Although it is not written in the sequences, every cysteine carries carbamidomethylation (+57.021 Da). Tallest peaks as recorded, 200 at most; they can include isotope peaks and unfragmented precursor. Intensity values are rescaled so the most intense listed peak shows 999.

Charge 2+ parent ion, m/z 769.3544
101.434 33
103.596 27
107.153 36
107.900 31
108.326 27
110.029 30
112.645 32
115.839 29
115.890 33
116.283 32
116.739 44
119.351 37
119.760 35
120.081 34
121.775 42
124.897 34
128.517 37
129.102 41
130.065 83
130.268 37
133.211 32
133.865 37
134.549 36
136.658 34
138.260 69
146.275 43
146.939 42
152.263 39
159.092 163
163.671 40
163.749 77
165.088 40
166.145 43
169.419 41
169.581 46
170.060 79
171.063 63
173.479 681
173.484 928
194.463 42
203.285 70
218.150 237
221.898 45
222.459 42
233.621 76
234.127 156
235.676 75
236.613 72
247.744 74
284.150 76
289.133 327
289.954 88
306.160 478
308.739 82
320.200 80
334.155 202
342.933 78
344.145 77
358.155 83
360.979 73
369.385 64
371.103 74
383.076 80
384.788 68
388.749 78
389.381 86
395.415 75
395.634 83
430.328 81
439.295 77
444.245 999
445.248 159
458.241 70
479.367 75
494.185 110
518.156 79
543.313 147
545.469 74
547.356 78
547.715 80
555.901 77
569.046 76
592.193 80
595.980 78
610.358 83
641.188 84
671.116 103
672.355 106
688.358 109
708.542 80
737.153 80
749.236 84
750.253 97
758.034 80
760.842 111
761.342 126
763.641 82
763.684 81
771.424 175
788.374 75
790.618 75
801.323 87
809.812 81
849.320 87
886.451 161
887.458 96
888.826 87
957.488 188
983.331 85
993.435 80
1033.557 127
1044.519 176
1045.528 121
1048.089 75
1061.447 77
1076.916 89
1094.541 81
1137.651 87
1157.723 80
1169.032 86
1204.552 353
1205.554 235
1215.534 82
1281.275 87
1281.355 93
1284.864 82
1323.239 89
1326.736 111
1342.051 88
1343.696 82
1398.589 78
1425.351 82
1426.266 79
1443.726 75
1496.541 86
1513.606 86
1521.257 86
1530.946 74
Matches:
* WFCSADVEVPEAK - 99%
Chemical formula: C69H100N16O22S | Calculated mass: 1536.6919 Da | Precursor error: +1.5 ppm | Backbone bonds with an ion: 9 of 12 | Taxon: Chlamydomonas reinhardtii | Precursor neutral mass: 1536.694 Da | Stretches of unproven order: W1-F2, P10-E11, A12-K13
Identified fragments: imm F (120.081), y1-H2O+ (129.102), imm W (159.092), y2+ (218.150), a2+ (306.160), b2+ (334.155), internal-DVE (344.145), y4+ (444.245), y4+ isotope (445.248), b3+ (494.185), y5+ (543.313), y6+ (672.355), parent-NH3++ (760.842), parent-NH3++ isotope (761.342), y7+ (771.424), y8+ (886.451), y8+ isotope (887.458), y9+ (957.488), y10+ (1044.519), y10+ isotope (1045.528), y11+ (1204.552), y11+ isotope (1205.554)

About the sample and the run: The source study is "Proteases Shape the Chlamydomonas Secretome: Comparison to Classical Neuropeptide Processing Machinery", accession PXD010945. The biological material was derived from Chlamydomonas reinhardtii. Recorded for this sample: material: soluble secretome of mating gametes; extract: SDS-PAGE gel slice, tryptic digest. The protease here was trypsin. The mass spectrometer used was Orbitrap Fusion, with HCD as the fragmentation method.